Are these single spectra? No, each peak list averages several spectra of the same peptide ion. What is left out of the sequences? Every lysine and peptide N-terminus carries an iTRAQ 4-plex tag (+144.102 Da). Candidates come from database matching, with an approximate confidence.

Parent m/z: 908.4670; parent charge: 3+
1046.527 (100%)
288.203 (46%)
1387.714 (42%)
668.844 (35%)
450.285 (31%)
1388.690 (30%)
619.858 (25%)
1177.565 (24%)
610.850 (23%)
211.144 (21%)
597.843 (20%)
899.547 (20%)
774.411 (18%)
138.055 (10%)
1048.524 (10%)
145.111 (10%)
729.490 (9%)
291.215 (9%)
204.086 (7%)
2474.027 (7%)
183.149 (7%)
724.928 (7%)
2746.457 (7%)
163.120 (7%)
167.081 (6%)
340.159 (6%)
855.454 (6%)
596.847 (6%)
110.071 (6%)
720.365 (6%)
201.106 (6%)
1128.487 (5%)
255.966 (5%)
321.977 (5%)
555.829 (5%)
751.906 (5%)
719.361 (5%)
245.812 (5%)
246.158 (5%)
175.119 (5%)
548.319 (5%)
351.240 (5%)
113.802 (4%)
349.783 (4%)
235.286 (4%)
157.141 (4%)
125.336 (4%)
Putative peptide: LAQKTS(+79.97)PNQPIMPMVTQSDLR
Assignment confidence: 0.85
Alternative assignments: LAQKT(+79.97)SPNQPIMPMVTQSDLR (prob. 0.05)
Localization is not certain.
PTMs: phosphorylation on S6 | Matched intensity: 62% | Bonds covered: 7 of 20 | From protein: NHS-like protein 2 (Nhsl2, B1AXH1) | Organism: Mus musculus
Matched peaks for the leading candidate:
1046.527 (100%) y(9)
288.203 (46%) y(2)
1387.714 (42%) y(12)
668.844 (35%) b(9)++
450.285 (31%) b(6)-H3PO4++
1388.690 (30%) n/a
619.858 (25%) b(9)-H3PO4++
1177.565 (24%) y(10)
610.850 (23%) n/a
211.144 (21%) internal-PI
597.843 (20%) n/a
899.547 (20%) b(6)-H3PO4
774.411 (18%) n/a
138.055 (10%) n/a
1048.524 (10%) n/a
145.111 (10%) whole tag
729.490 (9%) b(4)
291.215 (9%) n/a
204.086 (7%) n/a
2474.027 (7%) n/a
183.149 (7%) internal-PI-CO
724.928 (7%) b(11)-H3PO4++
2746.457 (7%) n/a
163.120 (7%) n/a
167.081 (6%) n/a
340.159 (6%) internal-PNQ
855.454 (6%) n/a
596.847 (6%) n/a
110.071 (6%) n/a
720.365 (6%) n/a
201.106 (6%) n/a
1128.487 (5%) n/a
255.966 (5%) n/a
321.977 (5%) n/a
555.829 (5%) b(8)-H3PO4++
751.906 (5%) n/a
719.361 (5%) y(6)
245.812 (5%) n/a
246.158 (5%) n/a
175.119 (5%) y(1)
548.319 (5%) n/a
351.240 (5%) n/a
113.802 (4%) n/a
349.783 (4%) n/a
235.286 (4%) n/a
157.141 (4%) n/a
125.336 (4%) n/a

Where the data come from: Organism of origin: Mus musculus. Fragmentation by HCD.